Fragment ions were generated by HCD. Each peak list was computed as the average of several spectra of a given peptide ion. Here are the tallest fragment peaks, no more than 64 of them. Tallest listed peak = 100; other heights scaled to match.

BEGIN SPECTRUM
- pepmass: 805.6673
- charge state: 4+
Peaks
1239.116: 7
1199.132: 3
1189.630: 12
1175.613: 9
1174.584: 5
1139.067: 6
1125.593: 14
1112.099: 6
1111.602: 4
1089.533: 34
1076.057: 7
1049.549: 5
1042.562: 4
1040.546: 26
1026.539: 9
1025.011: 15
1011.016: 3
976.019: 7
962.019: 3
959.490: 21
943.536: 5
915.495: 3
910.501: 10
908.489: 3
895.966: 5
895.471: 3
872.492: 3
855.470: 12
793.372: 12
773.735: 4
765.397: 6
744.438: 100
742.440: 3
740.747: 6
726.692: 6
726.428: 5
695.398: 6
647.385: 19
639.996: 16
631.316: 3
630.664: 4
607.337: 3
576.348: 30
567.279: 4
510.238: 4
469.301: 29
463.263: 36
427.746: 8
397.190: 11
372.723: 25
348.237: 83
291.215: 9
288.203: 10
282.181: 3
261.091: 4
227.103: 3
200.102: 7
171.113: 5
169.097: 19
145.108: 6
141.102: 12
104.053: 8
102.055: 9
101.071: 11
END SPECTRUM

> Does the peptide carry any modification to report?
Yes. On the peptide: an iTRAQ 4-plex tag on the N-terminus, phosphorylation on S3 and an iTRAQ 4-plex tag on K25.

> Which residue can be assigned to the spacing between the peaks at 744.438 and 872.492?
gap=128.054; residue=glutamine (Q); residue mass=128.059

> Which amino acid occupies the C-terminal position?
Lysine (K).

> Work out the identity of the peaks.
291.215 -> y1, 348.237 -> y2, 463.263 -> y3, 576.348 -> y4, 647.385 -> y5, 744.438 -> y6, 372.723 -> y6²⁺, 872.492 -> y7, 943.536 -> y8, 567.279 -> b3, 793.372 -> b5, 397.190 -> b5²⁺, 510.238 -> b7²⁺, 765.397 -> b11²⁺, 959.490 -> b14²⁺, 639.996 -> b14³⁺, 1025.011 -> b15²⁺, 1089.533 -> b16²⁺, 726.692 -> b16³⁺, 1139.067 -> b17²⁺, 1174.584 -> b18²⁺, 726.428 -> y6-H2O, 855.470 -> y7-NH3, 427.746 -> y7-H2O²⁺, 469.301 -> b3-H3PO4, 695.398 -> b5-H3PO4, 910.501 -> b14-H3PO4²⁺, 976.019 -> b15-H3PO4²⁺, 1040.546 -> b16-H3PO4²⁺, 1125.593 -> b18-H3PO4²⁺, 1189.630 -> b19-H3PO4²⁺, 141.102 -> int. PA-CO, 169.097 -> int. PA, 171.113 -> int. VA, 200.102 -> int. AQ, 227.103 -> int. PE, 261.091 -> int. ME, 282.181 -> int. PAL, 101.071 -> imm(Q), 102.055 -> imm(E), 104.053 -> imm(M), 145.108 -> tag ion

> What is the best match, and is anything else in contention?
#1 [+144.1021]-RVS[+79.9663]PEPELQLRPYQMEVAQPALDGK[+144.1021] [0.99]

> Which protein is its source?
Interferon-induced helicase C domain-containing protein 1 (Ifih1, Q8R5F7), residues 300 to 324.

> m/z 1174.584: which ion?
m/z 1174.584, ion b18²⁺, the first 18 residues (RVSPEPELQLRPYQMEVA), charge 2+.